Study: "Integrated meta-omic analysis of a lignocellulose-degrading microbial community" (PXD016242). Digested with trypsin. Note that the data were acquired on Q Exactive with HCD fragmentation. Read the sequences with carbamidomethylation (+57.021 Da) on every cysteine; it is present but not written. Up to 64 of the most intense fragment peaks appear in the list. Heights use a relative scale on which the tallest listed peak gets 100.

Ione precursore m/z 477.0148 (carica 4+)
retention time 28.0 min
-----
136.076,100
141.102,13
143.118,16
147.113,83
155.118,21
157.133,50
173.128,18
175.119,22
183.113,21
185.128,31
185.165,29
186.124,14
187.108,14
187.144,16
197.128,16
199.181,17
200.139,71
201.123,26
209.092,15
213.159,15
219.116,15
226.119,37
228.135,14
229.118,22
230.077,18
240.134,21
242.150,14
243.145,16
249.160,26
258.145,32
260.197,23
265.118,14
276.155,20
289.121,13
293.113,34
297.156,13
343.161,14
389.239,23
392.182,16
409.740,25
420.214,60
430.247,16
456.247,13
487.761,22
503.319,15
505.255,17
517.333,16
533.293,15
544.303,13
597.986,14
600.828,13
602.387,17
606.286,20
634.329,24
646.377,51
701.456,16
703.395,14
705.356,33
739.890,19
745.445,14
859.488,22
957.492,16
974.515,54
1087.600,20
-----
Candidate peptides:
1. IANKYEVIDNVEKLEK - confident, 99%
Modified residues: none; Chemical formula: C85H141N21O28; Calculated mass: 1904.0255 Da; Mass error: +2.4 ppm; Share of listed intensity explained: 42%; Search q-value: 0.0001
Peaks accounted for: Imm-Y (136.076); y1 (147.113); a2 (157.133); b2 (185.128); y2-H2O (258.145); y2 (276.155); int. IDN (343.161); y3 (389.239); int. YEV (392.182); y7(2+) (430.247); y8(2+) (487.761); y4 (517.333); y9(2+) (544.303); y15(3+) (597.986); y5 (646.377); y12(2+) (739.890); y6 (745.445); y7 (859.488); y8-NH3 (957.492); y8 (974.515); y9 (1087.600)